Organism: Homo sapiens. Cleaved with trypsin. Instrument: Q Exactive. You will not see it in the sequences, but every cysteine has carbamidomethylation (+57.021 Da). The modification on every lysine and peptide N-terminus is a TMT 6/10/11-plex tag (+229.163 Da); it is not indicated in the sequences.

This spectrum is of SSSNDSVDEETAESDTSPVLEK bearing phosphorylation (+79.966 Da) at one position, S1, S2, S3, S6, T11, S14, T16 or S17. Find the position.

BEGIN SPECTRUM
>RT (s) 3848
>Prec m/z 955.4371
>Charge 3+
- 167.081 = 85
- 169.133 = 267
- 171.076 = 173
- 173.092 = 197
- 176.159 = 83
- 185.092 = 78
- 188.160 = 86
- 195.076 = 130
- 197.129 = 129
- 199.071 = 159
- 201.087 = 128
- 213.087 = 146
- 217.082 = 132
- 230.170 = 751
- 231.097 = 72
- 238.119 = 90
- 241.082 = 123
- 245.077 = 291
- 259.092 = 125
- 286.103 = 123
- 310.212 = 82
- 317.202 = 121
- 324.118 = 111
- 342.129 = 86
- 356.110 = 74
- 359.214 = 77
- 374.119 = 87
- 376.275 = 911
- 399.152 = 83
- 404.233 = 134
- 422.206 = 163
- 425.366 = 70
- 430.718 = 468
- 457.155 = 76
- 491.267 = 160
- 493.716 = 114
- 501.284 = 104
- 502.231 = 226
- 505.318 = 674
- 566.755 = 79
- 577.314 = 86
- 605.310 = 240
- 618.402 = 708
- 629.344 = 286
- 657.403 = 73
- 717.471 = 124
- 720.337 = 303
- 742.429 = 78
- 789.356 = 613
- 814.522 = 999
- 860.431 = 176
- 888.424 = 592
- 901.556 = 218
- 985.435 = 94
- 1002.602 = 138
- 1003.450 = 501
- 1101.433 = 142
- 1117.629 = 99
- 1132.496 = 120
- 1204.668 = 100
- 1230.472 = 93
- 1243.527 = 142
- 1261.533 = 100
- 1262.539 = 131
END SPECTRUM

The observation of b3 at 491.267, b4 at 605.310 and b5 at 720.337 is consistent with S6 and inconsistent with S3. Ion(s) b3 at 491.267, b4 at 605.310 and b5 at 720.337: match for S6, no match for S2. Fits S6, not S1: b3 at 491.267, b4 at 605.310 and b5 at 720.337. The site is S6, that is, SSSNDS(ph)VDEETAESDTSPVLEK.

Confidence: almost certain
Identified fragments:
167.081 → SP-18 internal
169.133 → PV-28 internal
173.092 → TA internal
185.092 → SP internal
197.129 → PV internal
199.071 → ES-18 internal
201.087 → AE internal
213.087 → ET-18 internal
217.082 → ES internal
230.170 → intact tag
231.097 → ET internal
241.082 → EE-18 internal
245.077 → DE internal
259.092 → EE internal
310.212 → PVL internal
317.202 → b1
356.110 → DEE-18 internal
374.119 → DEE internal
376.275 → y1
404.233 → b2
491.267 → b3
505.318 → y2
577.314 → a4
605.310 → b4
618.402 → y3
717.471 → y4
720.337 → b5
789.356 → b6-98
814.522 → y5
888.424 → b7-98
901.556 → y6
1002.602 → y7
1003.450 → b8-98
1101.433 → b8
1117.629 → y8
1132.496 → b9-98
1204.668 → y9
1230.472 → b9
1261.533 → b10-98
1262.539 → b10-98 M+1